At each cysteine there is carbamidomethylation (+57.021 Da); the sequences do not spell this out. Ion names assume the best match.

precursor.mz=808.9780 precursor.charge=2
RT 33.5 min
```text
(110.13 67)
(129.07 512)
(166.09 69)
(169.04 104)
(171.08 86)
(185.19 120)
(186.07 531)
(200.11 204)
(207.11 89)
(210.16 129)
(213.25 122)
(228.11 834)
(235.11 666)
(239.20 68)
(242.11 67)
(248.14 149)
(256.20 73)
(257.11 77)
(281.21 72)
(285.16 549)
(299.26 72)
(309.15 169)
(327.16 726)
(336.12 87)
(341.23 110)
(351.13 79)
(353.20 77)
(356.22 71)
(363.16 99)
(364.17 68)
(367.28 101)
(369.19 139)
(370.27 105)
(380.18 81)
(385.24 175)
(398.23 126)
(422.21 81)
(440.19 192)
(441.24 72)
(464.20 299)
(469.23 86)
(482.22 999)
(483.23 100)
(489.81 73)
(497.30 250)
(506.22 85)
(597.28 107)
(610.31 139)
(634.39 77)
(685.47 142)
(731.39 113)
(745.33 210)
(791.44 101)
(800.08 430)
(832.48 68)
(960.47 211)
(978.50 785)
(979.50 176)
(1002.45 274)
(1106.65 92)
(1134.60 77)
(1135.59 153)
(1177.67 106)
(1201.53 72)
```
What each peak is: 110.13 -> immonium H, 129.07 -> y1-H2O, 200.11 -> a2, 210.16 -> b2-H2O, 228.11 -> b2, 248.14 -> y2, 299.26 -> a3, 309.15 -> b3-H2O, 327.16 -> b3, 385.24 -> y3, 422.21 -> b4-H2O, 440.19 -> b4, 464.20 -> y4-H2O, 482.22 -> y4, 489.81 -> y9(2+), 610.31 -> y5, 685.47 -> b13(2+), 800.08 -> prec-H2O(2+), 960.47 -> y9-H2O, 978.50 -> y9, 979.50 -> y9+i, 1106.65 -> y10, 1135.59 -> b11, 1177.67 -> y11
Match: [Acetyl]-GQVLAKPGTIKPHTK [0.75]

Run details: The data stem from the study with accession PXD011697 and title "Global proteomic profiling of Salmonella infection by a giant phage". Origin (species): Salmonella phage SPN3US. Enzymatic digestion was performed using trypsin. Acquired on Orbitrap Fusion Lumos. The fragment scans are low resolution (about ±0.5 m/z).